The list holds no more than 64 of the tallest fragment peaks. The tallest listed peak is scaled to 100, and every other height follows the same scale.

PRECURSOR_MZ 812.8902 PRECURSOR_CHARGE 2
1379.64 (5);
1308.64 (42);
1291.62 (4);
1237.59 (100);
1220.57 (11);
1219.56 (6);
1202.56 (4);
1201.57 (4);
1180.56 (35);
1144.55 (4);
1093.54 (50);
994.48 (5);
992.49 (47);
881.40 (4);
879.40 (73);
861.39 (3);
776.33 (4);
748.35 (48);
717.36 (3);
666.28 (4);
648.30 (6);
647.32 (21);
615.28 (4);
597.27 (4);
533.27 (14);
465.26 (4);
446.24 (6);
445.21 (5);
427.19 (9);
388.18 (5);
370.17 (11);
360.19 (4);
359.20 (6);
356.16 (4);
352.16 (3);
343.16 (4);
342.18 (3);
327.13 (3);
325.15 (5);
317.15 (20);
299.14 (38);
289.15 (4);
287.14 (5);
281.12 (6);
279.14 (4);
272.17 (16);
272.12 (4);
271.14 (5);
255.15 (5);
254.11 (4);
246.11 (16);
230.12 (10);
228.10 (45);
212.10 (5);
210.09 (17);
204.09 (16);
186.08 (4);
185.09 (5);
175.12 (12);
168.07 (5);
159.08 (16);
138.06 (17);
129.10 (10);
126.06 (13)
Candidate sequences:
#1 ASSAAGSTLMTNSSSPR - 99%
Calculated monoisotopic mass: 1623.7522 Da
Error: +8.4 ppm
Bonds covered: 14 of 16
Specificity: one end was not made by the enzyme
Order not fixed by the main ion series: A1-S2, M10-T11
Explained peaks:
1237.59,y12
879.40,y8
1093.54,y10
992.49,y9
228.10,b3-H2O
1308.64,y13
299.14,b4-H2O
1180.56,y11
647.32,y6
317.15,b4
159.08,b2
246.11,b3
272.17,y2
533.27,y5
175.12,y1
370.17,b5-H2O
1220.57,y12-NH3
230.12,int(SAA)
427.19,b6-H2O
446.24,y4
359.20,y3
287.14,int(SAAG)
255.15,y2-NH3
388.18,b5
445.21,b6
185.09,int(SP)
212.10,int(SAA-H2O)
289.15,a4
615.28,b8-H2O
254.11,int(SSP-H2O)
360.19,a5
272.12,int(SSP)
861.39,y8-H2O
342.18,y3-NH3

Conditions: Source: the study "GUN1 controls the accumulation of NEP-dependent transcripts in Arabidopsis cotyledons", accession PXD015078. The sample was sourced from Arabidopsis thaliana. Conditions of this sample: strain: Col-0; genotype: wild type; material: seedlings (cotyledons); treatment: lincomycin; time: 6 days after sowing; extract: soluble protein fraction. Proteins were cut into peptides with trypsin. The experiment used Q Exactive as its mass spectrometer.